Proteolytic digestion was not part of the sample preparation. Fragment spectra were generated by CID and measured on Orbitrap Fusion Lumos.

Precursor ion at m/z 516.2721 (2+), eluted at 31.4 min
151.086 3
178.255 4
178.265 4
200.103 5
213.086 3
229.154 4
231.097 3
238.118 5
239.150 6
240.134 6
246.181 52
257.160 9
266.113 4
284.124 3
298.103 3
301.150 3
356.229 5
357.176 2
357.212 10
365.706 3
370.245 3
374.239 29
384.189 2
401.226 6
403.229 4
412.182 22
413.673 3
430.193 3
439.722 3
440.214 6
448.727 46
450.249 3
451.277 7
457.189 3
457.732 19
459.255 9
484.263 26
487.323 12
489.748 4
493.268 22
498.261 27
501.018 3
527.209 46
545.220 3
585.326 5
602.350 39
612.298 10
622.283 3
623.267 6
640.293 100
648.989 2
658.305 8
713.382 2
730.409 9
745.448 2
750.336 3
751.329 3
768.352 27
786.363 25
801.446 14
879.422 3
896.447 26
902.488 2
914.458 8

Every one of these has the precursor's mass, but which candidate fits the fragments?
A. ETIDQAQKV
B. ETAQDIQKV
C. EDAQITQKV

(B)
Number of matched b and y ions: 10 for A, 16 for B and 7 for C.

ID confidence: firm, 99%
Ions assigned:
- int(AQ), 200.10
- b2-H2O, 213.09
- y2-NH3, 229.15
- b2, 231.10
- y2, 246.18
- int(QK), 257.16
- b3-H2O, 284.12
- int(TAQ), 301.15
- y3-H2O, 356.23
- int(QDI), 357.18
- y3-NH3, 357.21
- y6 2+, 365.71
- int(IQK), 370.25
- y3, 374.24
- y7 2+, 401.23
- b4-H2O, 412.18
- b4, 430.19
- b8-H2O 2+, 448.73
- b8 2+, 457.73
- y4, 487.32
- b5-H2O, 527.21
- b5, 545.22
- y5-NH3, 585.33
- y5, 602.35
- b6-H2O, 640.29
- b6, 658.31
- y6-NH3, 713.38
- y6, 730.41
- b7-H2O, 768.35
- b7, 786.36
- y7, 801.45
- b8-H2O, 896.45
- y8, 902.49
- b8, 914.46